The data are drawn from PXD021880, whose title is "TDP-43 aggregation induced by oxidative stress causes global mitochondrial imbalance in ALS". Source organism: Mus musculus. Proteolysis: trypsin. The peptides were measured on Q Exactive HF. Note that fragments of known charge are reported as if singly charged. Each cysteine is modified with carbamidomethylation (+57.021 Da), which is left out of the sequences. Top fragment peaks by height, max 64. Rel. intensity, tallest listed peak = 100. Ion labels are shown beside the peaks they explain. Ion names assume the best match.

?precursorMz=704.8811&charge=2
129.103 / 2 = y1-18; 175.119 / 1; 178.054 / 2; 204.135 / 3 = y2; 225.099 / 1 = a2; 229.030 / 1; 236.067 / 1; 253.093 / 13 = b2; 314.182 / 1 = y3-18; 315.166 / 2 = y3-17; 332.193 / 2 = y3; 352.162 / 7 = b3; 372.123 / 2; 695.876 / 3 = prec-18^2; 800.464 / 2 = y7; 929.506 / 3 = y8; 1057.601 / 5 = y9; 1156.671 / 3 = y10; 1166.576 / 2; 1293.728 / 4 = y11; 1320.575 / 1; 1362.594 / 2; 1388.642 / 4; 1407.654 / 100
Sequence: DHVKEVQQLQGK, probability 0.99
Formula: C60H101N19O20
Theoretical neutral mass: 1407.7470 Da
Share of listed intensity explained: 30%
Bonds covered: 7 of 11
Source protein: Ribosome-binding protein 1 (Rrbp1, Q99PL5)
Protein's organism: Mus musculus
Residues the ladder does not order: V6-L9, G11-K12